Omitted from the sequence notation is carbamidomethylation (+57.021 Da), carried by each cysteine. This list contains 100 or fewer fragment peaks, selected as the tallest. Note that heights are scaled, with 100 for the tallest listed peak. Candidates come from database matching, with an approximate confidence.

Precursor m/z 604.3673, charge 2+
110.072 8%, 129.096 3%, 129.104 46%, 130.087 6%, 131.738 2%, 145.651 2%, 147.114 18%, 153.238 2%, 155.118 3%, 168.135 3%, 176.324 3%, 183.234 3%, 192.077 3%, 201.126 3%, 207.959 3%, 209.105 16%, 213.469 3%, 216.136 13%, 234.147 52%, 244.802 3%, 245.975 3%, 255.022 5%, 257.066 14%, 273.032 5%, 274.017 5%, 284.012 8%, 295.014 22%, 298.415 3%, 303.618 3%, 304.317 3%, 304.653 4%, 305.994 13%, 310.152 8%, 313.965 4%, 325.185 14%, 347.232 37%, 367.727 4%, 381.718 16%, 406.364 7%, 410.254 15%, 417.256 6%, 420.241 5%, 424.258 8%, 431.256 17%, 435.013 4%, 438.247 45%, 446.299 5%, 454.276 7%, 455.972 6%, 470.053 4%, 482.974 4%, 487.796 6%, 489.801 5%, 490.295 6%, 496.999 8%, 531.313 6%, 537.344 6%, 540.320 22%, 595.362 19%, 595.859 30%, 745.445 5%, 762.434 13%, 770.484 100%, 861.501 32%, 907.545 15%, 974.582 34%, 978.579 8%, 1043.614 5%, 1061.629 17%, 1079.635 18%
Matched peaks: 110.072 [imm. H] | 129.104 [y1-H2O+] | 130.087 [y1-NH3+] | 147.114 [y1+] | 201.126 [internal LS] | 209.105 [internal AH] | 216.136 [y2-H2O+] | 234.147 [y2+] | 310.152 [internal TAH] | 347.232 [y3+] | 381.718 [b7++] | 410.254 [a4+] | 420.241 [b4-H2O+] | 424.258 [internal PNLV] | 431.256 [b8++] | 438.247 [b4+] | 446.299 [y4+] | 454.276 [y8++] | 487.796 [b9++] | 489.801 [y9++] | 531.313 [b10++] | 537.344 [internal PNLVL] | 540.320 [y10++] | 595.362 [parent-H2O++] | 595.859 [parent-NH3++] | 762.434 [b7+] | 770.484 [y7+] | 861.501 [b8+] | 907.545 [y8+] | 974.582 [b9+] | 978.579 [y9+] | 1043.614 [b10-H2O+] | 1061.629 [b10+] | 1079.635 [y10+]
Proposed peptide: KTAHPNLVLSK
Estimated probability: 0.99
Modifications: none; Molecular formula: C54H94N16O15; Calculated mass: 1206.7085 Da; Mass error: +9.6 ppm; Share of listed intensity explained: 77%; Backbone bonds with an ion: 8 of 10; From protein: E3 ubiquitin-protein ligase TRIM69 (TRIM69, Q86WT6); Position in protein: 330-340; Neutral mass: 1206.720 Da

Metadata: Species sampled: Homo sapiens. Peptides were fragmented with HCD.